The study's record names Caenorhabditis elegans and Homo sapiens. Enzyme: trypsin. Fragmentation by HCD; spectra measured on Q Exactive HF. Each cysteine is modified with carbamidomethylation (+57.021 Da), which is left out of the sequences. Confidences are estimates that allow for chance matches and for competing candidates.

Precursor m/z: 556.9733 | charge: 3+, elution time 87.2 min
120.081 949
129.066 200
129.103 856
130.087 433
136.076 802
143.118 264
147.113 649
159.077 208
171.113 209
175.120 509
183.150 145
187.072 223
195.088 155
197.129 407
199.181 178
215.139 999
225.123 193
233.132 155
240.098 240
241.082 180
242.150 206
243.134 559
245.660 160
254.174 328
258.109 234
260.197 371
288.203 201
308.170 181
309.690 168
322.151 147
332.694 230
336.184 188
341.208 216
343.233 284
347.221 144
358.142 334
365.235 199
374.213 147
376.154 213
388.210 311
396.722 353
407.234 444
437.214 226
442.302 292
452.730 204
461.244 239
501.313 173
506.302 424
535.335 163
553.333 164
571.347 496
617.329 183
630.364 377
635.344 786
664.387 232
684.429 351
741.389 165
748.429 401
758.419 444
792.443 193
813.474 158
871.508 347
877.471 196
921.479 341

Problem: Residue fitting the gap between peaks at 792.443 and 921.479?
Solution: Delta = 129.036; match: glutamate (E) (residue mass 129.043).

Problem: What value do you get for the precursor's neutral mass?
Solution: Applying (m/z − 1.00728) × 3 yields 1667.898 Da.

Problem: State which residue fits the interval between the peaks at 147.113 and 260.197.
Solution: The gap equals 113.084 and corresponds to leucine or isoleucine (L/I), which has a residue mass of 113.084.

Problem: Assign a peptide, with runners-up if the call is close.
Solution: KVHGLEQEIEVM(+15.99)LK
Confidence in the match: very strong

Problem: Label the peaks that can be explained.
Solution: 147.11 [y1] | 260.20 [y2] | 407.23 [y3] | 506.30 [y4] | 635.34 [y5] | 748.43 [y6] | 877.47 [y7] | 535.34 [b5] | 332.69 [b6(2+)] | 792.44 [b7] | 396.72 [b7(2+)] | 921.48 [b8] | 461.24 [b8(2+)] | 129.10 [y1-H2O] | 130.09 [y1-NH3] | 343.23 [y3-CH4SO] | 442.30 [y4-CH4SO] | 571.35 [y5-CH4SO] | 617.33 [y5-H2O] | 684.43 [y6-CH4SO] | 813.47 [y7-CH4SO] | 347.22 [b3-H2O] | 388.21 [b7-NH3(2+)] | 452.73 [b8-NH3(2+)] | 308.17 [HGL internal] | 358.14 [EVM(+15.99)-H2O internal] | 376.15 [EVM(+15.99) internal] | 437.21 [HGLE internal]

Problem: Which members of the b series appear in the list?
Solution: b5, b6, b7 and b8.

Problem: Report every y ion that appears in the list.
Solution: y1, y2, y3, y4, y5, y6 and y7.